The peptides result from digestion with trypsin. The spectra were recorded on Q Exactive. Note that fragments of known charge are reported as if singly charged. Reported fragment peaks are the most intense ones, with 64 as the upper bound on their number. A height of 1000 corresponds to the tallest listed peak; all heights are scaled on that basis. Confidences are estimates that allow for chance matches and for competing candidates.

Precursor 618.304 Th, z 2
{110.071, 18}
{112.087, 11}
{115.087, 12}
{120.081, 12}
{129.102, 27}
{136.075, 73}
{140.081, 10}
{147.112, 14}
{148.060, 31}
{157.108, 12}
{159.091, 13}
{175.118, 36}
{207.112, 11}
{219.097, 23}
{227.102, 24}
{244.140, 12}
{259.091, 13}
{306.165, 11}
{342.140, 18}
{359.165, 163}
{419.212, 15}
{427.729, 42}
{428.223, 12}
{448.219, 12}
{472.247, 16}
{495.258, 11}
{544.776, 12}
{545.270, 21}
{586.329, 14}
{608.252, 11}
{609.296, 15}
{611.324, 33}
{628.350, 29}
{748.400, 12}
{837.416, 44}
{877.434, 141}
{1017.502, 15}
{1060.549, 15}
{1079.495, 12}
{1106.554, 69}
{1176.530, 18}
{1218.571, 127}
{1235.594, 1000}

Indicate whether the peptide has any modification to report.
No modification to report.

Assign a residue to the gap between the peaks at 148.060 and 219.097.
Measured gap 71.037 versus residue mass 71.037: a match to alanine (A).

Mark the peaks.
m/z 148.060: y1 +E
m/z 219.097: y2 +A
m/z 608.252: y5 +PEY
m/z 877.434: y7 +LR
m/z 1079.495: y9 +SD
m/z 244.140: b2 +RS
m/z 359.165: b3 +D
m/z 472.247: b4 +L
m/z 628.350: b5 +R
m/z 427.729: b7²⁺ +PE
m/z 1017.502: b8 +Y
m/z 544.776: b9²⁺ +A
m/z 342.140: b3-NH3
m/z 611.324: b5-NH3
m/z 306.165: b5-NH3²⁺
m/z 837.416: b7-NH3
m/z 419.212: b7-NH3²⁺
m/z 609.296: precursor-H2O²⁺
m/z 1235.594: precursor
m/z 112.087: Imm-R-NH3
m/z 136.075: Imm-Y

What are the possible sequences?
RSDLRPEYAE [0.99]

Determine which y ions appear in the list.
y1, y2, y5, y7 and y9.

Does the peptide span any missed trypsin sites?
Yes, 1: after R1.

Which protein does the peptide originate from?
H(+)-transporting V0 sector ATPase subunit E (DASC09_040180, A0AAV5QPA5, Saccharomycopsis crataegensis), residues 63 to 72.

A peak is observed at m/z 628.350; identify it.
What appears at m/z 628.350 is b5, namely the first 5 residues (RSDLR), charge 1+.